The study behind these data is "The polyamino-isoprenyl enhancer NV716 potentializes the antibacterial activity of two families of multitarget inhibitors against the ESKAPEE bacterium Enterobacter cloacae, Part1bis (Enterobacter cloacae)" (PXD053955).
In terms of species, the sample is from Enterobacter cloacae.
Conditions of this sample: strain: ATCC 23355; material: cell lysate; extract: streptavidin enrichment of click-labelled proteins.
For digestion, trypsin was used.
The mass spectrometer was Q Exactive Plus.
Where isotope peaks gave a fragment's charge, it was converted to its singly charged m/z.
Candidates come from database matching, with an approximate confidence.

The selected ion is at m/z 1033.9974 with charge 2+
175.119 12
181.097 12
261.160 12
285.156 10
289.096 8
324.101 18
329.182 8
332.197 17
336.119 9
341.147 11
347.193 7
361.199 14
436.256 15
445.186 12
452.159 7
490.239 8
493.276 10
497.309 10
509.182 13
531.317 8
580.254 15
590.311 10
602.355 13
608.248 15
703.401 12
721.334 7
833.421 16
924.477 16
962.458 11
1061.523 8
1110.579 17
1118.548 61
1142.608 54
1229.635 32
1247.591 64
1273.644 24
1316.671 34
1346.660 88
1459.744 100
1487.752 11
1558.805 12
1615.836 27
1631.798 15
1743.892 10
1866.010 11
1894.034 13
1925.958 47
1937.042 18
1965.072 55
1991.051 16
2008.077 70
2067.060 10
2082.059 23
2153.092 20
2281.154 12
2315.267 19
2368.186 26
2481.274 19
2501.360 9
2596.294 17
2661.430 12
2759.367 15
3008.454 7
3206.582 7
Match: YC[Carbamidomethyl]QGVIVEGVETLEEWR 99%
PTMs: carbamidomethylation on C2
Elemental formula: C91H139N23O30S
Mass error: +1.1 ppm
Backbone bonds with an ion: 13 of 16
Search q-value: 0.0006
Residues the ladder does not order: Y1-C2, T12-E14
Explained peaks: [(175.119, "y1"), (285.156, "int(QGV)"), (324.101, "b2"), (361.199, "y2"), (445.186, "int(C[Carbamidomethyl]QGV)"), (452.159, "b3"), (490.239, "y3"), (509.182, "b4"), (580.254, "a5"), (608.248, "b5"), (721.334, "b6"), (833.421, "y6"), (962.458, "y7"), (1061.523, "y8"), (1118.548, "y9"), (1247.591, "y10"), (1346.660, "y11"), (1459.744, "y12"), (1558.805, "y13"), (1615.836, "y14"), (1743.892, "y15")]